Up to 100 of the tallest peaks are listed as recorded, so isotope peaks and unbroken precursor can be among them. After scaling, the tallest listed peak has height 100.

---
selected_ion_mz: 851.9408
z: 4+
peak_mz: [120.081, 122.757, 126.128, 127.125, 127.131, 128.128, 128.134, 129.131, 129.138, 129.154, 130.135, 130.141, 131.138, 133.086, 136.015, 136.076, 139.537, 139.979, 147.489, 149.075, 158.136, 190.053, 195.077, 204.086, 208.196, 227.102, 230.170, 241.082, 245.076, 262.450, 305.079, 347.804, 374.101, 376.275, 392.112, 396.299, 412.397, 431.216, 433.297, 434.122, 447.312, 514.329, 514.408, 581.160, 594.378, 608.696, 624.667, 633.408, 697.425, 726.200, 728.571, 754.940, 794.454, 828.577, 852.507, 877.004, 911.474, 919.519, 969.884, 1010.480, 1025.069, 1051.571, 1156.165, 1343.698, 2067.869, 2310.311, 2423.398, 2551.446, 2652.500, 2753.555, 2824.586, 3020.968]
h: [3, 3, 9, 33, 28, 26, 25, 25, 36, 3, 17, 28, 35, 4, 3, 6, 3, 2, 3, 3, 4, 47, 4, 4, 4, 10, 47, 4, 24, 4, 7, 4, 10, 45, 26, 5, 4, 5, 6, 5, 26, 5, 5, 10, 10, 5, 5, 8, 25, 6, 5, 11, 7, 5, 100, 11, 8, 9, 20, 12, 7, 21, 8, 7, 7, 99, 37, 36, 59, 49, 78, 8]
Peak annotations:
| m/z | ion |
|---|---|
| 376.28 | y1 +K[TMT6plex] |
| 447.31 | y2 +A |
| 594.38 | y3 +F |
| 794.45 | y5 +EA |
| 697.43 | y8²⁺ +ELK[TMT6plex] |
| 754.94 | y9²⁺ +D |
| 2310.31 | y14 |
| 2423.40 | y15 +I |
| 2551.45 | y16 +Q |
| 2652.50 | y17 +T |
| 2753.56 | y18 +T |
| 2824.59 | y19 +A |
| 190.05 | b1 +[Acetyl]-M[Oxidation] |
| 305.08 | b2 +D |
| 434.12 | b3 +E |
| 581.16 | b4 +M[Oxidation] |
| 241.08 | b2-CH4SO |
| 245.08 | int. DE |
| 374.10 | int. DEM[Oxidation]-H2O |
| 392.11 | int. DEM[Oxidation] |
| 120.08 | Imm-F |
| 230.17 | tag ion |
| 126.13 | reporter ion |
| 127.13 | reporter ion |
| 127.13 | reporter ion |
| 128.13 | reporter ion |
| 128.13 | reporter ion |
| 129.13 | reporter ion |
| 129.14 | reporter ion |
| 130.14 | reporter ion |
| 130.14 | reporter ion |
| 131.14 | reporter ion |
Assignment: [Acetyl]-M[Oxidation]DEM[Oxidation]ATTQISK[TMT6plex]DELDELK[TMT6plex]EAFAK[TMT6plex] 0.99
PTMs: acetylation on the N-terminus, oxidation on M1, oxidation on M4, a TMT 6/10/11-plex tag on K11, a TMT 6/10/11-plex tag on K18 and a TMT 6/10/11-plex tag on K23
Chemical formula: C138[13C]12H245N30[15N]3O51S2
Theoretical neutral mass: 3403.7347 Da
Matched intensity: 73%
Cleavages seen: 15 of 22
Taxon: Homo sapiens
Neutral mass: 3403.734 Da
Order not shown by the fragments: S10-L14, E16-K18, E19-A20

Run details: Species sampled: Homo sapiens. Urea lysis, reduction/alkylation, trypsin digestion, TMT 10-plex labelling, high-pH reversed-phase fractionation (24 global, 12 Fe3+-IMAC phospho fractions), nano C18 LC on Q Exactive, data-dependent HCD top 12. Conditions of this sample: strain: hiPSC-derived retinal pigment epithelium (from IMR-90 fibroblast iPSCs); material: cells. Protein cleavage by trypsin. The instrument in this experiment was Q Exactive. Multiply charged fragments may be listed at their singly charged m/z, since the data were charge-deconvoluted.